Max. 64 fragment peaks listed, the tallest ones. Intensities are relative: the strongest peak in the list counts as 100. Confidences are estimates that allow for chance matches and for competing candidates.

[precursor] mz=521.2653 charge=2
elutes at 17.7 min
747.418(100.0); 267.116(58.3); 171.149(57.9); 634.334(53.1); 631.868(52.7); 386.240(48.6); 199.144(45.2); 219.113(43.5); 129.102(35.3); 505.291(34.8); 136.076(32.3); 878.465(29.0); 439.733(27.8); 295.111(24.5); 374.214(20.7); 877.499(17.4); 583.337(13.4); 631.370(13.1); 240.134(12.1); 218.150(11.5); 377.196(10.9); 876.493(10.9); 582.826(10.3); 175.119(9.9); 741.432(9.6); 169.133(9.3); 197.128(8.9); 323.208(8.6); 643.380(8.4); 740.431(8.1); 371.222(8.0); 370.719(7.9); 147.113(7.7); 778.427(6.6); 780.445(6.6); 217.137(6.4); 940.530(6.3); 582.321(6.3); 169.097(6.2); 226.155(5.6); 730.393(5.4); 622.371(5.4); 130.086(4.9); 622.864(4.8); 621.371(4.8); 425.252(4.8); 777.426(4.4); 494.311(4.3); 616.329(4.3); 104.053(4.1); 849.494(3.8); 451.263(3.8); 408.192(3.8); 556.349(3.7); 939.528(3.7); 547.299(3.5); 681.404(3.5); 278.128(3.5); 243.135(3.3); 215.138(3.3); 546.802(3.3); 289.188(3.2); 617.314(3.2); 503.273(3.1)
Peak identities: 175.119 [y1 +R], 278.128 [y2 +C], 377.196 [y3 +V], 505.291 [y4 +K], 634.334 [y5 +E], 747.418 [y6 +L], 374.214 [y6++], 878.465 [y7 +M], 439.733 [y7++], 295.111 [b2 +YM], 408.192 [b3 +L], 616.329 [y5-H2O], 617.314 [y5-NH3], 730.393 [y6-NH3], 267.116 [a2], 215.138 [int. LE-CO], 243.135 [int. LE], 104.053 [immonium M], 136.076 [immonium Y]
Proposed peptides:
- YMLEKVCR, probability 99%
Mods: none | Elemental formula: C45H76N12O12S2 | Precursor error: +1.3 ppm | Share of listed intensity explained: 44% | Cleavages seen: 7 of 7 | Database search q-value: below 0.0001 | Protein match: UDP-glucose 4-epimerase (Amuc_1125, B2UR66) | Location: 147-154 | Taxon: Akkermansia muciniphila | Order not shown by the fragments: none
Probable co-eluting peptide: VVVPPKGAAPSAVPAAK/3 at m/z 520.32, with 147.113 [y1], 199.144 [b2], 218.150 [y2], 289.188 [y3], 386.240 [y4], 556.349 [y6], 643.380 [y7], 740.431 [y8], 939.528 [y11]

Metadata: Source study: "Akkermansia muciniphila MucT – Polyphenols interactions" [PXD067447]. Sample from Akkermansia muciniphila ATCC BAA-835. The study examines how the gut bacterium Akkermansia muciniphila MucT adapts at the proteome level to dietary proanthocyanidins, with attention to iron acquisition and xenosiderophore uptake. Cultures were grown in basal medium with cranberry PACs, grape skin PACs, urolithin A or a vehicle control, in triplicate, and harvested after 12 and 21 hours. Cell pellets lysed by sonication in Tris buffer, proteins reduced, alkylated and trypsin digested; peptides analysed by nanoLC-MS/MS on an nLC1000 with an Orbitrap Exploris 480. The sample: strain: MucT (ATCC BAA-835); material: cells; medium: basal medium; treatment: vehicle control; time: 21 h. enzyme=trypsin. The peptide ions were fragmented by HCD; the mass spectrometer was Orbitrap Exploris 480.